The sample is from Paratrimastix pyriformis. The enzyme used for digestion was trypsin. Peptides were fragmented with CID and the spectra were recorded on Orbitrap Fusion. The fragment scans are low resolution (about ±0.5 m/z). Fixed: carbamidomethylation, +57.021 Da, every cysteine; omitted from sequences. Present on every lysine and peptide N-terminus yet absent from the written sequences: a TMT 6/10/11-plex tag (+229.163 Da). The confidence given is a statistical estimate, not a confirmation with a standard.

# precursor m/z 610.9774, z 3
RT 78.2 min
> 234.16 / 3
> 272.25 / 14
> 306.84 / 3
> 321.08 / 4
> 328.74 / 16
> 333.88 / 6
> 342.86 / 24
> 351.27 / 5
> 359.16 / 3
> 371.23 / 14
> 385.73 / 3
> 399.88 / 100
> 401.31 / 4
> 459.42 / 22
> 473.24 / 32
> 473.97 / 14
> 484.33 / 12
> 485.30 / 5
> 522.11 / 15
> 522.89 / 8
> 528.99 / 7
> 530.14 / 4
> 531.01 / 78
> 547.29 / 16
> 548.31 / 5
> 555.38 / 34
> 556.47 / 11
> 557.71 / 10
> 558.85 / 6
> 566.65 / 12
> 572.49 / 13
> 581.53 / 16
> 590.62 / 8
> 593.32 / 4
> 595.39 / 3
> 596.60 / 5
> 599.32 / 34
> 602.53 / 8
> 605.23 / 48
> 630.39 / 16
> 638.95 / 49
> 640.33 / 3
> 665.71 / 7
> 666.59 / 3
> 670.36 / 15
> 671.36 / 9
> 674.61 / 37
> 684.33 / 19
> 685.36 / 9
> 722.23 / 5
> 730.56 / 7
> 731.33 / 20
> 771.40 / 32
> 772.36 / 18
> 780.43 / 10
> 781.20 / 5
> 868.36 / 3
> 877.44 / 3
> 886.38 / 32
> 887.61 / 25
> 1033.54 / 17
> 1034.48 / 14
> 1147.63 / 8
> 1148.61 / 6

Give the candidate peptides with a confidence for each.
ESTHNFDTDALVPR
Certainty: very high, 99%
Also possible: none

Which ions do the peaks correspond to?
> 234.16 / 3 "unknown"
> 272.25 / 14 "y2"
> 306.84 / 3 "unknown"
> 321.08 / 4 "unknown"
> 328.74 / 16 "unknown"
> 333.88 / 6 "unknown"
> 342.86 / 24 "b4(2+)"
> 351.27 / 5 "unknown"
> 359.16 / 3 "b1"
> 371.23 / 14 "y3"
> 385.73 / 3 "unknown"
> 399.88 / 100 "b5(2+)"
> 401.31 / 4 "unknown"
> 459.42 / 22 "unknown"
> 473.24 / 32 "b6(2+)"
> 473.97 / 14 "unknown"
> 484.33 / 12 "y4"
> 485.30 / 5 "unknown"
> 522.11 / 15 "unknown"
> 522.89 / 8 "unknown"
> 528.99 / 7 "unknown"
> 530.14 / 4 "unknown"
> 531.01 / 78 "b7(2+)"
> 547.29 / 16 "b3"
> 548.31 / 5 "b3+i"
> 555.38 / 34 "y5"
> 556.47 / 11 "y5+i"
> 557.71 / 10 "unknown"
> 558.85 / 6 "unknown"
> 566.65 / 12 "unknown"
> 572.49 / 13 "b8-H2O(2+)"
> 581.53 / 16 "b8(2+)"
> 590.62 / 8 "unknown"
> 593.32 / 4 "unknown"
> 595.39 / 3 "unknown"
> 596.60 / 5 "unknown"
> 599.32 / 34 "unknown"
> 602.53 / 8 "unknown"
> 605.23 / 48 "parent-H2O(3+)"
> 630.39 / 16 "unknown"
> 638.95 / 49 "b9(2+)"
> 640.33 / 3 "unknown"
> 665.71 / 7 "unknown"
> 666.59 / 3 "unknown"
> 670.36 / 15 "y6"
> 671.36 / 9 "unknown"
> 674.61 / 37 "b10(2+)"
> 684.33 / 19 "b4"
> 685.36 / 9 "b4+i"
> 722.23 / 5 "unknown"
> 730.56 / 7 "unknown"
> 731.33 / 20 "b11(2+)"
> 771.40 / 32 "y7"
> 772.36 / 18 "y7+i"
> 780.43 / 10 "b12(2+) or b5-H2O"
> 781.20 / 5 "unknown"
> 868.36 / 3 "unknown"
> 877.44 / 3 "unknown"
> 886.38 / 32 "y8"
> 887.61 / 25 "unknown"
> 1033.54 / 17 "y9"
> 1034.48 / 14 "y9+i"
> 1147.63 / 8 "y10"
> 1148.61 / 6 "y10+i"

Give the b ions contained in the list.
b1, b3, b4, b5, b6, b7, b8, b9, b10 and b11.

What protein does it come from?
Aminoacyl-histidine dipeptidase (PAPYR_4967, A0ABQ8UIW2), residues 92 to 105.

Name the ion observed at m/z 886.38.
Assignment for m/z 886.38: y8, i.e. the last 8 residues (DTDALVPR), charge 1+.